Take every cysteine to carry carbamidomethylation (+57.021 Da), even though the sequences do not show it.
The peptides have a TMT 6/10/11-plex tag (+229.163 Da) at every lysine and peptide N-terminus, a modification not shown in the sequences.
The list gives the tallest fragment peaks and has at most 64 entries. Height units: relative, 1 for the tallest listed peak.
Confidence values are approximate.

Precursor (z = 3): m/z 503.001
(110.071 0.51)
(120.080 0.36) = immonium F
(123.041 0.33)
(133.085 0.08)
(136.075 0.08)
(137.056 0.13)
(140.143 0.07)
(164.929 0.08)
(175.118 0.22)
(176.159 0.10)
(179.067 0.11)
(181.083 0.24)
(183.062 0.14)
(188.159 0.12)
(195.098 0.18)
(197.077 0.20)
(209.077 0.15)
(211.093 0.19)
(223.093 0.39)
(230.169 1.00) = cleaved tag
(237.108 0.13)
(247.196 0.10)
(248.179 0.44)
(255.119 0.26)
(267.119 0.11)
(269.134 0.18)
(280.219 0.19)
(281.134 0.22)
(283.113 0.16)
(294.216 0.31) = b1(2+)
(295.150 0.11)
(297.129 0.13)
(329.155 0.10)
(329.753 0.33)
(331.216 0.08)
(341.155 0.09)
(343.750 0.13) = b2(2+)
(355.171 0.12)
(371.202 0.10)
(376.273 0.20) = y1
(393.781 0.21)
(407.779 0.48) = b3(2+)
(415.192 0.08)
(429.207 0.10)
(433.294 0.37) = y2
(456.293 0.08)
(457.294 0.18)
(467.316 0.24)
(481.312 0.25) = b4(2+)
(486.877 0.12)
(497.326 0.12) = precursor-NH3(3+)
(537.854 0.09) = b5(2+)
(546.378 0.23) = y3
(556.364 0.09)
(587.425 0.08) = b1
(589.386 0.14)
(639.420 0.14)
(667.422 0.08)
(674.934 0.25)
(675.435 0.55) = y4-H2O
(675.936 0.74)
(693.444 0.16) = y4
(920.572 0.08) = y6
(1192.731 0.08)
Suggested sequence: KVQFLGK (confident)
Cleavages seen: 6 of 6 | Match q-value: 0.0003 | Measured neutral mass: 1505.981 Da | Order taken from the database: none

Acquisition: Taxonomy: Mus musculus. Streptavidin pull-down of p110δ-AviTag or control from lysates; in-gel trypsin digestion; TMT10plex labelling; high-pH reversed-phase fractionation; nLC-MS/MS on Q Exactive Plus with HCD. Experimental condition: material: CD4+ T cell blasts; extract: streptavidin affinity purification; mixed: p110δ-AviTag vs control pull-down, unstimulated vs TCR-stimulated. Proteolysis: trypsin. Fragment spectra were generated by HCD and measured on Q Exactive Plus.